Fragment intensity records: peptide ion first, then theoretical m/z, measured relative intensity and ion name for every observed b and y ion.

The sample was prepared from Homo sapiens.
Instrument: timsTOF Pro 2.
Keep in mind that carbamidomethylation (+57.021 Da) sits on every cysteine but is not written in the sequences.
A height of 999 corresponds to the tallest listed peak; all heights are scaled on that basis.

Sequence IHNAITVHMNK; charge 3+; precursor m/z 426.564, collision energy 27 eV
251.150 683 b2
261.156 747 y2
265.131 967 y4++
325.685 647 b6++
365.189 999 y6++
365.193 358 b3
375.219 426 b7++
392.196 258 y3
436.230 447 b4
443.748 410 b8++
509.269 615 b9++
514.271 505 y9++
529.255 415 y4
549.314 337 b5
566.290 583 b10++
582.801 315 y10++
628.324 142 y5
650.362 489 b6
729.371 442 y6
749.430 231 b7
842.455 442 y7
913.492 352 y8
1027.535 657 y9

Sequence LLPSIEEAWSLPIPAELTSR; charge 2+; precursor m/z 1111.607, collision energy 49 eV
411.260 999 b4
476.283 114 y4
773.415 898 y7
983.552 443 y9
1039.546 822 b9
1126.578 329 b10
1183.668 126 y11
1369.747 139 y12

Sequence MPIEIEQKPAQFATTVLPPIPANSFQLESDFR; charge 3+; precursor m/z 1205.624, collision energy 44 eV
584.311 774 b5
705.836 999 y12++
713.354 699 b6
742.384 733 b13++
859.431 982 y15++
892.966 741 b16++
915.973 666 y16++
949.508 941 b17++
965.507 682 y17++
998.035 741 b18++
1066.560 749 b9
1244.169 533 b23++
1387.729 92 y25++
1620.802 624 y14

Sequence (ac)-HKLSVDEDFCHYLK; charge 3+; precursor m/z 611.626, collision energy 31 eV
260.197 787 y2
360.679 999 y5++
421.256 535 b3
434.213 920 y6++
557.264 739 b9++
720.350 881 y5
843.883 991 b13++
851.426 283 b7
867.418 841 y6
966.453 983 b8
982.445 362 y7

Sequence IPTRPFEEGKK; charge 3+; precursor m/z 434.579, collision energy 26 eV
275.208 118 y2
332.229 147 y3
461.272 128 y4
495.772 154 y8++
546.296 165 y9++
590.314 152 y5
594.822 999 y10++
834.436 100 y7
990.537 158 y8

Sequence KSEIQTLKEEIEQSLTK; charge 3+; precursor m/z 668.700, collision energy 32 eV
361.245 728 y3
448.277 375 y4
529.298 999 b9++
538.777 58 y9++
576.335 439 y5
586.320 254 b5
593.819 757 b10++
602.825 572 y10++
650.361 421 b11++
687.367 485 b6
705.378 699 y6
709.891 318 y12++
714.883 549 b12++
800.451 699 b7
818.462 508 y7
822.428 289 b14++
830.462 416 y14++
878.970 519 b15++
894.983 445 y15++
928.546 219 b8
929.494 629 b16++
938.499 508 y16++
947.504 491 y8
1076.547 445 y9
1186.631 416 b10
1204.642 364 y10
1317.726 266 y11
1418.774 289 y12
1556.817 219 b13

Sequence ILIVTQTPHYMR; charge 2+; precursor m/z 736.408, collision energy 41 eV
227.175 838 b2
469.223 438 y3
703.334 807 y5
769.482 653 b7
804.382 999 y6
932.441 400 y7
1033.488 430 y8
1132.557 745 y9
1245.641 223 y10

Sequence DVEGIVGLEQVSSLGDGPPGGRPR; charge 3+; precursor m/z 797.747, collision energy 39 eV
344.145 168 b3
401.167 275 b4
483.249 119 y10++
514.251 429 b5
539.791 342 y11++
613.319 379 b6
626.823 440 y13++
670.341 243 b7
676.357 295 y14++
736.421 290 y7
740.387 263 y15++
783.425 223 b8
793.443 342 y8
804.908 348 y16++
861.450 290 y17++
889.961 594 y18++
939.495 999 y19++
965.491 125 y10
996.037 324 y20++
1024.548 284 y21++
1089.069 209 y22++
1252.639 217 y13
1608.809 29 y16

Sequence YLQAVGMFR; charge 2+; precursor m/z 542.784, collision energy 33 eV
277.155 281 b2
322.187 194 y2
405.213 248 b3
453.228 229 y3
476.250 152 b4
510.249 455 y4
575.319 133 b5
609.318 999 y5
632.340 159 b6
680.355 751 y6
808.413 215 y7
921.497 248 y8

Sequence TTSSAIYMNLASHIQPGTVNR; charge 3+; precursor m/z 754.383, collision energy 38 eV
590.315 999 y11++
643.352 464 y6
769.399 471 y14++
771.411 692 y7
850.930 657 y15++
884.495 235 y8
907.473 799 y16++
942.991 614 y17++
986.507 657 y18++
986.993 585 b19++
1030.023 635 y19++
1240.588 278 b12

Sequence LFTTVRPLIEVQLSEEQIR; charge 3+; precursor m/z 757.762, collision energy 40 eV
261.160 115 b2
359.716 202 b6++
362.207 119 b3
408.242 218 b7++
416.262 46 y3
501.764 96 y8++
521.326 143 b9++
545.304 283 y4
562.324 54 b5
585.848 107 b10++
615.820 158 y10++
674.347 142 y5
699.411 70 b12++
718.425 208 b6
755.953 168 b13++
761.379 999 y6
777.430 71 y13++
815.477 47 b7
855.481 149 y14++
874.463 255 y7
905.015 59 y15++
928.512 11 b16++
928.561 125 b8
955.539 151 y16++
1002.521 236 y8
1006.063 371 y17++
1041.646 105 b9
1079.597 138 y18++
1101.590 59 y9
1170.688 170 b10
1230.632 51 y10
1269.757 84 b11
1397.815 64 b12